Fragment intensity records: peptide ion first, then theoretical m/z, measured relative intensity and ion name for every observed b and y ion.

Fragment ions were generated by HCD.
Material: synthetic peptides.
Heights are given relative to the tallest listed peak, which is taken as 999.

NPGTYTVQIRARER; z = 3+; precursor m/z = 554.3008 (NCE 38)
[
175.119 = 999 "y1"
212.103 = 240 "b2"
269.124 = 60 "b3"
304.162 = 40 "y2"
344.204 = 20 "y5++"
370.172 = 20 "b4"
400.746 = 40 "y6++"
464.775 = 80 "y7++"
514.310 = 160 "y8++"
564.833 = 879 "y9++"
646.365 = 589 "y10++"
679.370 = 50 "b12++"
696.889 = 440 "y11++"
725.400 = 829 "y12++"
773.926 = 60 "y13++"
928.544 = 20 "y7"
]

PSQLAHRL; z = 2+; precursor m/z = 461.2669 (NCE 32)
[
132.102 = 290 "y1"
185.092 = 210 "b2"
288.203 = 80 "y2"
313.151 = 150 "b3"
369.224 = 70 "y6++"
395.720 = 40 "b7++"
412.741 = 190 "y7++"
425.262 = 250 "y3"
426.235 = 50 "b4"
496.299 = 629 "y4"
609.383 = 649 "y5"
737.442 = 500 "y6"
790.432 = 60 "b7"
824.474 = 999 "y7"
]

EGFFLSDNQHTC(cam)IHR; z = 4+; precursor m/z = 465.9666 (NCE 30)
[
175.119 = 220 "y1"
187.071 = 80 "b2"
312.178 = 140 "y2"
334.140 = 100 "b3"
343.674 = 30 "y5++"
394.181 = 20 "y9+++"
412.203 = 130 "y6++"
423.191 = 140 "y10+++"
425.262 = 40 "y3"
481.208 = 30 "b4"
533.254 = 350 "y8++"
585.293 = 150 "y4"
590.767 = 370 "y9++"
634.283 = 999 "y10++"
686.340 = 210 "y5"
690.826 = 180 "y11++"
764.360 = 30 "y12++"
823.399 = 160 "y6"
]

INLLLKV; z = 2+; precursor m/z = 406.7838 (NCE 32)
[
118.086 = 110 "y1"
228.134 = 999 "b2"
246.181 = 939 "y2"
341.218 = 639 "b3"
359.265 = 470 "y3"
454.302 = 120 "b4"
472.349 = 270 "y4"
585.433 = 340 "y5"
699.476 = 290 "y6"
]

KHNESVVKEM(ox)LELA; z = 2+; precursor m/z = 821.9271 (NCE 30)
[
203.139 = 190 "y2"
266.161 = 689 "b2"
380.204 = 170 "b3"
509.247 = 220 "b4"
526.280 = 120 "b9++"
592.301 = 130 "y5"
596.279 = 80 "b5"
599.798 = 270 "b10++"
656.340 = 370 "b11++"
695.347 = 460 "b6"
720.861 = 849 "b12++"
757.880 = 529 "y13++"
777.403 = 809 "b13++"
794.416 = 999 "b7"
849.439 = 240 "y7"
922.510 = 180 "b8"
948.507 = 170 "y8"
1051.553 = 140 "b9"
1134.608 = 210 "y10"
1198.589 = 90 "b10"
1263.650 = 70 "y11"
1377.693 = 150 "y12"
]

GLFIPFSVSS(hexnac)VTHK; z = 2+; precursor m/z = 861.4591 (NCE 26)
[
171.113 = 20 "b2"
318.181 = 999 "b3"
431.265 = 270 "b4"
528.318 = 20 "b5"
646.330 = 310 "y10++"
675.386 = 40 "b6"
702.872 = 80 "y11++"
774.399 = 20 "y5"
960.500 = 30 "y7"
1047.532 = 40 "y8"
1194.600 = 30 "y9"
1291.653 = 809 "y10"
1404.737 = 20 "y11"
]